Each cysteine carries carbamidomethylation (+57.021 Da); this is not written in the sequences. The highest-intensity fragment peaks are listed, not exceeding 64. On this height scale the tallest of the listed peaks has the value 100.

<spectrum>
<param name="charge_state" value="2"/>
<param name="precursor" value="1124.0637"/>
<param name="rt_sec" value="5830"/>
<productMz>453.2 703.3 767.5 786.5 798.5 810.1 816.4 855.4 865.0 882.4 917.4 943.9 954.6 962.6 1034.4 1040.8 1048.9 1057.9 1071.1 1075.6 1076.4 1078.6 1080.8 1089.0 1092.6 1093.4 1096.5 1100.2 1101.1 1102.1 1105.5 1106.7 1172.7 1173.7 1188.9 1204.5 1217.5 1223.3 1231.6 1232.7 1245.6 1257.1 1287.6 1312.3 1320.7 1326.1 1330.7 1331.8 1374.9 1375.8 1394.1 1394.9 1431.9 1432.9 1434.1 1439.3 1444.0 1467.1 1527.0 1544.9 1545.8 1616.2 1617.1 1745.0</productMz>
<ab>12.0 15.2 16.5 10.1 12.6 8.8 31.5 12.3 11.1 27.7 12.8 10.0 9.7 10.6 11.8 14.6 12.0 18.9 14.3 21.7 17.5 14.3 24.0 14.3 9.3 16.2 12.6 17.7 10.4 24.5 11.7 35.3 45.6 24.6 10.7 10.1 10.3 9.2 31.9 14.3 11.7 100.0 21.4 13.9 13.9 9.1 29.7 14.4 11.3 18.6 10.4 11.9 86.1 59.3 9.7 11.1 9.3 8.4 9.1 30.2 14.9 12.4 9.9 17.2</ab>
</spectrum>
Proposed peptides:
  SPW(kyn)EQAIGSDPELLEALYPK (doubtful)
Neutral mass: 2246.113 Da
Fragment annotation: b6 703.3 | b7-H2O 798.5 | b7 816.4 | b8-H2O 855.4 | y9 or b10 1075.6 | y19++ 1080.8 | y10 1172.7 | y10 M+1 1173.7 | y11 1287.6 | y12 1374.9 | y13 1431.9 | y13 M+1 1432.9 | y14 1544.9 | y14 M+1 1545.8

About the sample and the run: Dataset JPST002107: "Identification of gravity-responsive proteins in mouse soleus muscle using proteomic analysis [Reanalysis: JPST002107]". The sample is from Mus musculus. Soleus muscle proteins, apparently split into soluble and insoluble fractions, tryptic digestion, LC-MS/MS data-dependent acquisition on LTQ Orbitrap Elite; Mascot search against UniProt, 1% FDR; label-free quantification in Progenesis. Proteolysis: trypsin. Instrument = LTQ Orbitrap Elite. Fragment tolerance: 0.5 m/z.